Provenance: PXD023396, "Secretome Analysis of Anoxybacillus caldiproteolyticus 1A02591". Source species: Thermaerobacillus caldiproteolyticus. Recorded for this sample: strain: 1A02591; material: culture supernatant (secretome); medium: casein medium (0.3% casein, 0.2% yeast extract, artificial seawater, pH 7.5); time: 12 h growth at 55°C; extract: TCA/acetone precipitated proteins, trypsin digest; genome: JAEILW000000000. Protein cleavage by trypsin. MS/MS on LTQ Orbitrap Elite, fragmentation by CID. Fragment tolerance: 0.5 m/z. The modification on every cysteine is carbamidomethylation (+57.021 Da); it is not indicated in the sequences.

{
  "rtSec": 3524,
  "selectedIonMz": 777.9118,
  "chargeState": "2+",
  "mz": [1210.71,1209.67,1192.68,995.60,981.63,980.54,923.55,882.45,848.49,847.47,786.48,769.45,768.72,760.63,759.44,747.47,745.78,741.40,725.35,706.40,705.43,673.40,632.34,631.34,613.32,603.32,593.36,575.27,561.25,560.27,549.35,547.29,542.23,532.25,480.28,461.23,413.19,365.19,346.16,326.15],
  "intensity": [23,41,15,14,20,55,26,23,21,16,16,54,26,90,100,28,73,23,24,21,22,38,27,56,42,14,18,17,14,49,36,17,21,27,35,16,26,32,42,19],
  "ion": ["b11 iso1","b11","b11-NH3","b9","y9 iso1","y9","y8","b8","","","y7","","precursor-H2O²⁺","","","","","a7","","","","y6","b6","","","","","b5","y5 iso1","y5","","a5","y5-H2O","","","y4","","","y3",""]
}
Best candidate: [-17.0265]-QLVNHGHILVDGNR
Match probability: 0.99
Matched intensity: 41%; Bond coverage: 7 of 13; Precursor neutral mass: 1553.809 Da; Order not shown by the fragments: Q1-H5, G12-R14